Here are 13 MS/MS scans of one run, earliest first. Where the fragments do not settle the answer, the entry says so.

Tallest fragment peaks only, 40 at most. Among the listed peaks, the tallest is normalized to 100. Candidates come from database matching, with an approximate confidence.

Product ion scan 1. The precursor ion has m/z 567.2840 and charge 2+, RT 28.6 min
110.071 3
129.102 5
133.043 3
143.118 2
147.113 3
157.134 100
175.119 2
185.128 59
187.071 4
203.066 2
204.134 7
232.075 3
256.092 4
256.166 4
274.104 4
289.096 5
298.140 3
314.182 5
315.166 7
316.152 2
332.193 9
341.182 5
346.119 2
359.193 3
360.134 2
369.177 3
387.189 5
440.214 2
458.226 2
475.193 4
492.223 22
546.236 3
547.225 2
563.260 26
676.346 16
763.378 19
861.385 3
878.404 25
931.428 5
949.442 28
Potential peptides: unknown

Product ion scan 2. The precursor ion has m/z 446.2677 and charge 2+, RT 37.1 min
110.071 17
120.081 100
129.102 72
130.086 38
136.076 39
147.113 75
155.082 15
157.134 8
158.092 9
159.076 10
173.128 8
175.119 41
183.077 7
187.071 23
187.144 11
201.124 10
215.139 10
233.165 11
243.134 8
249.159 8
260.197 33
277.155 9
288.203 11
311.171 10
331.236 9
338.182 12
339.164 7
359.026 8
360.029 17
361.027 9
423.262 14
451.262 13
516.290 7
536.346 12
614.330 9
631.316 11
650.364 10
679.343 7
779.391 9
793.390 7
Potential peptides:
1. QAGVIYLK, highly likely
Calculated mass: 890.5226 Da | Intensity explained: 45% | Source protein: Importin 7 (IPO7, G1SSC9) | Stretches of unproven order: Q1-V4
Assigned peaks:
ion	m/z
y1-H2O	129.102
y1-NH3	130.086
imm(Y)	136.076
y1	147.113
b2-NH3	183.077
y2	260.197
b4-H2O	338.182
b4-NH3	339.164
y3	423.262
b5-H2O	451.262
y4	536.346
b6-H2O	614.330

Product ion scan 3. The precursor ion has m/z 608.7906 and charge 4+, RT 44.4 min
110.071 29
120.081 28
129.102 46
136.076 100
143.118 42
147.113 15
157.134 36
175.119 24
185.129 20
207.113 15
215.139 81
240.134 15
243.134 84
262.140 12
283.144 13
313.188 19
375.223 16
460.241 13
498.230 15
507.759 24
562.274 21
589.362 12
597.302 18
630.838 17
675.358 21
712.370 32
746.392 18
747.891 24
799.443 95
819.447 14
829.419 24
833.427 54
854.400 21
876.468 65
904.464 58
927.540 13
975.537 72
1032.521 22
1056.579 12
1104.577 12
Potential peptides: unknown

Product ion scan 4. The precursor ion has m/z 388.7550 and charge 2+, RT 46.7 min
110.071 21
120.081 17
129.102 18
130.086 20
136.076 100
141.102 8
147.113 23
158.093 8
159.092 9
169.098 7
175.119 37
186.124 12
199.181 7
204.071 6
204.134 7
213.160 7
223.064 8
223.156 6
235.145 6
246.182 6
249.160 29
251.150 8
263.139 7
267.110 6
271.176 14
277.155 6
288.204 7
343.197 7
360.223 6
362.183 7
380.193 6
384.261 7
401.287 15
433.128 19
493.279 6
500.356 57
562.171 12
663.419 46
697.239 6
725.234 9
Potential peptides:
1. LKAAFVK, more likely than not
Assigned peaks:
ion	m/z
imm(F)	120.081
y1-H2O	129.102
y1-NH3	130.086
y1	147.113
y2	246.182
b4	384.261
y6	663.419

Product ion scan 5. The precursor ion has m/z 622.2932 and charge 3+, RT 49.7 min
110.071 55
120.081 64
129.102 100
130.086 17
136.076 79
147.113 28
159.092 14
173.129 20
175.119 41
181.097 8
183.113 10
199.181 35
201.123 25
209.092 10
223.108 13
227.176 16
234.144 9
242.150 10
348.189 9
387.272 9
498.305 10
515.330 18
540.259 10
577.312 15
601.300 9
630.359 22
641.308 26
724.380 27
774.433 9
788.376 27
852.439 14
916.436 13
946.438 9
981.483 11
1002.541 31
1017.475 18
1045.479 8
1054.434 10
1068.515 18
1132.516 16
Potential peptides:
1. EPFFHGQDNYDQLVR, highly likely
Calculated mass: 1863.8540 Da | Intensity explained: 37% | Source protein: Casein kinase II subunit alpha (CSNK2A2, G1SN56) | Stretches of unproven order: E1-Y10, L13-V14
Assigned peaks:
ion	m/z
imm(H)	110.071
imm(F)	120.081
imm(Y)	136.076
y1	175.119
b2-H2O	209.092
y3	387.272
y4-NH3	498.305
y4	515.330
y5	630.359
b9-H2O	1054.434
y9-H2O	1132.516

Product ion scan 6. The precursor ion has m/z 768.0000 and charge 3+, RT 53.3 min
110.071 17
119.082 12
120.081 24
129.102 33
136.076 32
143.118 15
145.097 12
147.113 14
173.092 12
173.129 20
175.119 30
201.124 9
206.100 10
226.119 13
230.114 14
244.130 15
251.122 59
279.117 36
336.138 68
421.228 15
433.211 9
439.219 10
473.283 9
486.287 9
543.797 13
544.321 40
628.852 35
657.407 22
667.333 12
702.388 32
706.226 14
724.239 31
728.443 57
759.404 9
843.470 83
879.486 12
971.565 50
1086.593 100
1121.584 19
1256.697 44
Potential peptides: unknown
Several fragments fit a peptide of similar m/z: MFGIDKDAIAQAVR [z=2] - y1 175.119, b2 279.117, b3 336.138, y4 473.283, y5 544.321, y6 657.407, y7 728.443, y8 843.470, y9 971.565, y10 1086.593, y12 1256.697

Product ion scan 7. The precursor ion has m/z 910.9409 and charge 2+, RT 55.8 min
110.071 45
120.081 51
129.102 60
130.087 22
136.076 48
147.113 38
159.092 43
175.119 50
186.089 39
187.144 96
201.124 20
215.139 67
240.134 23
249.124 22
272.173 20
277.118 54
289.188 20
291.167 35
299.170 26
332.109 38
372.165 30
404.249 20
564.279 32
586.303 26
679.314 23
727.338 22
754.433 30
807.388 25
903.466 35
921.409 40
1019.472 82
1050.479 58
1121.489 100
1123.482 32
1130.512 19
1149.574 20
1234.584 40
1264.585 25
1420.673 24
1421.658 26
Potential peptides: none found

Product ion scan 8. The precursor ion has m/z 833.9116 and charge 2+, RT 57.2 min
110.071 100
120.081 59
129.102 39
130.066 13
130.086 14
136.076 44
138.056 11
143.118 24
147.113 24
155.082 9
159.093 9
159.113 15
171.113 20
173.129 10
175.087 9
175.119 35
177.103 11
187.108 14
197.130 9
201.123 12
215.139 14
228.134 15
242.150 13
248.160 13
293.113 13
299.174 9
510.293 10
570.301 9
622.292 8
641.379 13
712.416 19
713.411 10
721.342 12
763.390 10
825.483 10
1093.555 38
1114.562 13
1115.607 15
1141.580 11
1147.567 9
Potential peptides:
1. EQIIDTFVVESSSGR, less likely
2. KNVDAILEEYANC(+57.02)K, less likely
Assigned peaks, assuming the first:
ion	m/z
imm(F)	120.081
y1	175.119
y6	622.292
y7	721.342

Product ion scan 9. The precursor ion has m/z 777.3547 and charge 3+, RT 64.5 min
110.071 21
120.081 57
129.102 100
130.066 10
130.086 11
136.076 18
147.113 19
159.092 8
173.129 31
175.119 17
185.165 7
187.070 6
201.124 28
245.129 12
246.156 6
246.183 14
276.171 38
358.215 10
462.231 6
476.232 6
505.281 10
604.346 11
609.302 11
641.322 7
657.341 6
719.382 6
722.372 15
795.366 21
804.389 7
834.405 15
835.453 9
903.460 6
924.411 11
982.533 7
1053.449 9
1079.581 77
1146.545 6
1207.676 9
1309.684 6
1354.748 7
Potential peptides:
1. IFSGC(+57.02)NIENAC(+57.02)YPLGVC(+57.02)AER, about even
2. C(+57.02)NFAGDSKTGASWTDNIMARK, less likely
Assigned peaks, assuming the first:
ion	m/z
imm(F)	120.081
imm(Y)	136.076
y1	175.119
y7	804.389
Likely interfering peptide: SIFKPFIFVDDVK [z=2] - y1 147.113, b2 201.124, y2 246.183, y4 476.232, y6 722.372, y7 835.453, y9 1079.581, y10 1207.676, b11 1309.684, y11 1354.748

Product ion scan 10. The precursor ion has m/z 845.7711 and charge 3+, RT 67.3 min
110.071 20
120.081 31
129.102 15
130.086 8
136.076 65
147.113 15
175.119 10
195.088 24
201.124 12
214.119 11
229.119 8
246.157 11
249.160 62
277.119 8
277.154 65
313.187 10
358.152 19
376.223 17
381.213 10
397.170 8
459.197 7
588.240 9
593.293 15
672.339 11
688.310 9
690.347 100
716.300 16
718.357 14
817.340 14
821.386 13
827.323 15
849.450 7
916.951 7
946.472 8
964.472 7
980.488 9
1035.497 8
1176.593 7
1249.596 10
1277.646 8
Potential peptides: unassigned
Several fragments fit a peptide of similar m/z: LYVVNLYGPTHTLELMPPDSFK [z=3] - y1 147.113, b2 277.154, b3 376.223, y3 381.213, y5 593.293, y6 690.347, y7 821.386, y10 1176.593, y11 1277.646

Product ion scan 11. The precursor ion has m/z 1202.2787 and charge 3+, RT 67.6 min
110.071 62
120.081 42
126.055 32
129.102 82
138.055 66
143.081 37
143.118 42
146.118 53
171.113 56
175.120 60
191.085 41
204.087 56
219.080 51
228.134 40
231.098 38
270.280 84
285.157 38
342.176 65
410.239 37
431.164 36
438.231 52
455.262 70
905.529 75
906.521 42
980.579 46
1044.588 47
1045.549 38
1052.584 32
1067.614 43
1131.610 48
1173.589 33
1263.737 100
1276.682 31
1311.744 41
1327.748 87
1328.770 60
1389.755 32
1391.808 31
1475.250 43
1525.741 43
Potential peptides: unassigned

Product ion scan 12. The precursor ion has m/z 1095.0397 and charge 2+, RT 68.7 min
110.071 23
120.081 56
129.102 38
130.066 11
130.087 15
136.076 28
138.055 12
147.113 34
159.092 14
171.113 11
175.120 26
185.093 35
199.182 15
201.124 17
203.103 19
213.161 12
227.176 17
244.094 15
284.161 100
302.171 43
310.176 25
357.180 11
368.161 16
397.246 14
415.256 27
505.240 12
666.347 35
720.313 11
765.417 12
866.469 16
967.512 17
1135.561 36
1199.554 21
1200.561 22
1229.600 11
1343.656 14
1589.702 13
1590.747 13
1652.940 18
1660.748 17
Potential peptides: none found

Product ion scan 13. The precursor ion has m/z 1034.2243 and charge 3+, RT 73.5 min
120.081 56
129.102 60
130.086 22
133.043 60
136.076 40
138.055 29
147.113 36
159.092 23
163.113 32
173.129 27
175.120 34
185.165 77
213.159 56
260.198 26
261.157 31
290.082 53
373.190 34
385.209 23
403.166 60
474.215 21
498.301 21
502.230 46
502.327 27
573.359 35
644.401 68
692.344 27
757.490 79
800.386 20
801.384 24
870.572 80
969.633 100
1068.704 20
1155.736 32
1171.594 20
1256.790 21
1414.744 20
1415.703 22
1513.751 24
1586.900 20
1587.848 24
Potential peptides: no reliable match
Several fragments fit a peptide of similar m/z: VLC(+57.02)ELADLQDKEVGDGTTSVVIIAAELLK [z=3] - y1 147.113, b2 213.159, y2 260.198, b3 373.190, b4 502.230, y4 502.327, y5 573.359, y6 644.401, b7 801.384, y8 870.572, y9 969.633, y10 1068.704, y11 1155.736, y12 1256.790, b13 1513.751, y16 1586.900

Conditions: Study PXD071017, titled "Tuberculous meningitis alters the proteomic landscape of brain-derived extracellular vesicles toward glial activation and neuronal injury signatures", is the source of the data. The specimen is from Oryctolagus cuniculus. The sample: material: brain-derived extracellular vesicles. Digestion: trypsin. Instrument of acquisition: Orbitrap Exploris 240.